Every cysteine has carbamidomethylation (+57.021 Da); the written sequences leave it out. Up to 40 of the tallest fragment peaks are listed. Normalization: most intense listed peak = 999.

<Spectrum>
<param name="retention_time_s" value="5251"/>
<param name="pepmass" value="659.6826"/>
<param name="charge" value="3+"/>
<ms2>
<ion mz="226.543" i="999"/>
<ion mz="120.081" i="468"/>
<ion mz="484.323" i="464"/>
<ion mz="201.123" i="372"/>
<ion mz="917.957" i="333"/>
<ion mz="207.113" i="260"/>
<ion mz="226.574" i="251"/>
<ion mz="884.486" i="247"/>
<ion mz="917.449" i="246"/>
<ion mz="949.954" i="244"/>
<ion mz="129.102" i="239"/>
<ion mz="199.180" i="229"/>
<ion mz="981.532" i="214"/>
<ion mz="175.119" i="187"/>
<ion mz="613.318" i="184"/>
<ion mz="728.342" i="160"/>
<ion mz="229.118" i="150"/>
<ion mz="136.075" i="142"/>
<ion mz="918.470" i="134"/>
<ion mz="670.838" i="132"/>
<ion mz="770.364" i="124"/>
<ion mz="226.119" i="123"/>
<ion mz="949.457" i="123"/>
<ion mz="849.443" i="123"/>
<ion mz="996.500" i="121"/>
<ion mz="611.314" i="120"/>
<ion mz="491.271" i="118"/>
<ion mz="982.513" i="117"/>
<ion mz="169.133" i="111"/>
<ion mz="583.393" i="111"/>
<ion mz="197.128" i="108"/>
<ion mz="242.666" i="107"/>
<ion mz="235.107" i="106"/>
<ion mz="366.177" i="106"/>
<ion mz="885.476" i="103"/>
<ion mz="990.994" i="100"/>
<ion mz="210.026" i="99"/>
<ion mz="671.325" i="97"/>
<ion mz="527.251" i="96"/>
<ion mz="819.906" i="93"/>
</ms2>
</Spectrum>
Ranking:
1. DLLSKYEFPGDELPVVR (90%)
Mods: none
Formula: C91H141N21O28
Calculated monoisotopic mass: 1976.0255 Da
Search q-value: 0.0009
Observed mass: 1976.026 Da
Residues the ladder does not order: D1-L2, L3-E7, G10-E12, L13-V16
Marked peaks: imm F = 120.081, imm Y = 136.075, y1 = 175.119, a2 = 201.123, b2 = 229.118, y9++ = 491.271, y5 = 583.393, b7 = 849.443, y8 = 884.486, y9 = 981.532, b8 = 996.500

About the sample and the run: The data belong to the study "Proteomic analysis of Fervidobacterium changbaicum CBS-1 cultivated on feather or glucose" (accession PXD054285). In terms of species, the sample is from Fervidobacterium changbaicum. Recorded for this sample: strain: CBS-1; genome: CP026721. Digestion of the proteins employed trypsin. Instrument: Orbitrap Exploris 480.